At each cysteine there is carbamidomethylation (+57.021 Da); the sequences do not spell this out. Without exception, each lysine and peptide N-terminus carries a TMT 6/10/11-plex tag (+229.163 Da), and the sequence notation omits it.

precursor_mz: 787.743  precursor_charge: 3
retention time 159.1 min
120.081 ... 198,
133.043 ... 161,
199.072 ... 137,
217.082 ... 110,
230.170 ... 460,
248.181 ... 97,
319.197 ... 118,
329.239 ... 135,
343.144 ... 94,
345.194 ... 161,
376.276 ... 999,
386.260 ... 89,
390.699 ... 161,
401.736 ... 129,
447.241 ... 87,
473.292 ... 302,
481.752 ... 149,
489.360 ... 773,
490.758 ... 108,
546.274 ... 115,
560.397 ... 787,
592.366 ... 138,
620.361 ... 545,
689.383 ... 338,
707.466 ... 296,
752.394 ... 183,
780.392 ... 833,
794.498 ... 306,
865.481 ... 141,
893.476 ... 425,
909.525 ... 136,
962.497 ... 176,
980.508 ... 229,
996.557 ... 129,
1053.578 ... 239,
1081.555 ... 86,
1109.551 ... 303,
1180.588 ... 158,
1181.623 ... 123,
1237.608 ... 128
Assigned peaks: [(376.28, "y1"), (489.36, "y2"), (560.40, "y3"), (707.47, "y4"), (794.50, "y5"), (909.53, "y6"), (996.56, "y7"), (1053.58, "y8"), (329.24, "b1"), (386.26, "b2"), (473.29, "b3"), (620.36, "b4"), (780.39, "b5"), (893.48, "b6"), (980.51, "b7"), (1109.55, "b8"), (1180.59, "b9"), (1237.61, "b10"), (962.50, "b7-H2O"), (592.37, "a4"), (752.39, "a5"), (865.48, "a6"), (1081.56, "a8"), (199.07, "int(SE-H2O)"), (217.08, "int(SE)"), (120.08, "immonium F"), (133.04, "immonium C(cam)"), (230.17, "intact tag")]
Match: VGSFCLSEAGAGSDSFALK
Assignment confidence: 99%
Modifications: only the fixed ones
Formula: C98[13C]8H167N23[15N]2O33S
Matched intensity: 84%
Bond coverage: 18 of 18
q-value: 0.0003
Protein: Short/branched chain specific acyl-CoA dehydrogenase, mitochondrial (ACADSB, P45954)
Taxon: Homo sapiens
Measured neutral mass: 2360.207 Da
Stretches of unproven order: none

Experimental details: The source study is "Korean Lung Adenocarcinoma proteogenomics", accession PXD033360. The analysed material came from Homo sapiens. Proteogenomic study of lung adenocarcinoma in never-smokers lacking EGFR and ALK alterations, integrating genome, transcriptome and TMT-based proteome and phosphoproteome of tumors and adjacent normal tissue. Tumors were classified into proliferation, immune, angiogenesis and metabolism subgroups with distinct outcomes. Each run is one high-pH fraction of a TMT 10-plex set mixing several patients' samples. Sample details: material: lung tissue; clinical group: never-smoker lung adenocarcinoma without EGFR or ALK alteration; extract: tryptic peptides, high-pH reversed-phase fraction, global proteome; fraction: 6. Protein cleavage by trypsin. Instrument: Q Exactive (fragmentation by HCD).